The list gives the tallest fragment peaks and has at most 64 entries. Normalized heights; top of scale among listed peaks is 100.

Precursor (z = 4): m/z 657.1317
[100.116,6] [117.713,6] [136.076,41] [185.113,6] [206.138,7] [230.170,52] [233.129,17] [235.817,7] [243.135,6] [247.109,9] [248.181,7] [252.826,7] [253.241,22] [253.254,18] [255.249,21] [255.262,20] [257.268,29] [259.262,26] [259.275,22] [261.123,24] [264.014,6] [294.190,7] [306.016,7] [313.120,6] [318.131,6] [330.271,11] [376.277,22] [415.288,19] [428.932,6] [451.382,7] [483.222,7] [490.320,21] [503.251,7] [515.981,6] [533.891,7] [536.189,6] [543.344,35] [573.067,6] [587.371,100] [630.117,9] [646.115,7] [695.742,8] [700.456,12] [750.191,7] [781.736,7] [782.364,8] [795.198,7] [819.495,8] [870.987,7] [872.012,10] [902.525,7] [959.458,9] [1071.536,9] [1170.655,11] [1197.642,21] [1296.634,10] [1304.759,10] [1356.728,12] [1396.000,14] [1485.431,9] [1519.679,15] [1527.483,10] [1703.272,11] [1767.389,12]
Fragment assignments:
136.076,immonium Y
230.170,tag ion
294.190,y3++
330.271,a1
376.277,y1
415.288,b2
490.320,y2
503.251,internal PYIE
543.344,b3
587.371,y3
700.456,y4
819.495,b5
902.525,b6-H2O
1197.642,b8
Suggested sequence: K(tmt)GQLYTYNPYIEIIIPNK(tmt)
Reliability: 90%
Modified residues: a TMT 6/10/11-plex tag on K1 and a TMT 6/10/11-plex tag on K18
Calculated monoisotopic mass: 2624.4984 Da
Intensity explained: 41%
Bond coverage: 8 of 17
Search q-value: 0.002
Source protein: Vitellogenin domain-containing protein (MGAL_10B076141, A0A8B6HLJ4)
Protein positions: 1076-1093
Measured neutral mass: 2624.498 Da

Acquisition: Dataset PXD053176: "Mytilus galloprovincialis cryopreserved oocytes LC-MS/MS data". Organism of origin: Mytilus galloprovincialis. Sample details: material: oocytes; multiplexed conditions: seawater control, DMSO 1.5 M, ethylene glycol 1.5 M, each cryoprotectant with flash freezing or monitored slow freezing; fraction: 6. Enzyme used for proteolysis: trypsin. Data acquired on LTQ Orbitrap Elite.